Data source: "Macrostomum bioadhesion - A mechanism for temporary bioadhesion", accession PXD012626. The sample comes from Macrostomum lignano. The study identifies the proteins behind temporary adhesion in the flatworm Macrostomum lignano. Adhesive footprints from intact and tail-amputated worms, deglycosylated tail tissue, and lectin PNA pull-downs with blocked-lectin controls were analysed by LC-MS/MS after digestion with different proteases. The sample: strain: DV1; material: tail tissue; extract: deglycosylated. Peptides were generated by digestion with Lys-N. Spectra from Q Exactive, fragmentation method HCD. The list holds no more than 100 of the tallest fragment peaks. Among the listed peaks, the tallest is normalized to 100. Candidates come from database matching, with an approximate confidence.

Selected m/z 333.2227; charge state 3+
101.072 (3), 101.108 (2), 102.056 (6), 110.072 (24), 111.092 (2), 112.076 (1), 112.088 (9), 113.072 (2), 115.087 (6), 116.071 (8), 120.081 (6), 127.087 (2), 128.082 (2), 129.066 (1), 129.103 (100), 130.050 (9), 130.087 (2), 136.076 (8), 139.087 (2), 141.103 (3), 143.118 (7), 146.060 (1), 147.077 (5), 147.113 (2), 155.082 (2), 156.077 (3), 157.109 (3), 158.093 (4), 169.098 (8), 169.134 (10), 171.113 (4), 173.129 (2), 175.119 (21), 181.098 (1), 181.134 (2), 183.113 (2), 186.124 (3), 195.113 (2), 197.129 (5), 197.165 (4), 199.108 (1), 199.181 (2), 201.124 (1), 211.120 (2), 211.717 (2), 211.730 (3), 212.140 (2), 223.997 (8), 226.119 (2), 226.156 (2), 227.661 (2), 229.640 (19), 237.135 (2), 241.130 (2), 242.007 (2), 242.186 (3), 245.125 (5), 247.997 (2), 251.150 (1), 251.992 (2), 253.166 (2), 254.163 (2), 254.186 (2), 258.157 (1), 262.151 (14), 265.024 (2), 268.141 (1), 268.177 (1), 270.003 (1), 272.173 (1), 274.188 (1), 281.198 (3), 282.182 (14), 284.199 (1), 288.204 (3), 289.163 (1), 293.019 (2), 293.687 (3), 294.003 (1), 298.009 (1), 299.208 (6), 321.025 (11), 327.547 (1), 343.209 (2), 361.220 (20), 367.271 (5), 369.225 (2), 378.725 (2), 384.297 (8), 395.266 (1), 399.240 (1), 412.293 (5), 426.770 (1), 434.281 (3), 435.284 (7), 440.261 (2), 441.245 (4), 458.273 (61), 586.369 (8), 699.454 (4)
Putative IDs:
1. KGLIKPVSR: confident, 99%
Modified residues: none
Molecular formula: C45H84N14O11
Calculated mass: 996.6444 Da
Explained intensity: 42%
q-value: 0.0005
Assignments: 175.12 = y1+, 262.15 = y2+, 361.22 = y3+, 458.27 = y4+, 229.64 = y4++, 586.37 = y5+, 293.69 = y5++, 699.45 = y6+, 435.28 = y8++, 186.12 = b2+, 299.21 = b3+, 412.29 = b4+, 157.11 = y1-H2O+, 158.09 = y1-NH3+, 245.13 = y2-NH3+, 343.21 = y3-H2O+, 440.26 = y4-H2O+, 441.25 = y4-NH3+, 426.77 = y8-NH3++, 169.10 = b2-NH3+, 281.20 = b3-H2O+, 282.18 = b3-NH3+, 141.10 = b3-H2O++, 395.27 = b4-NH3+, 101.11 = a1+, 384.30 = a4+, 327.55 = p-NH3+++, 284.20 = internal GLI, 112.09 = R-NH3 immonium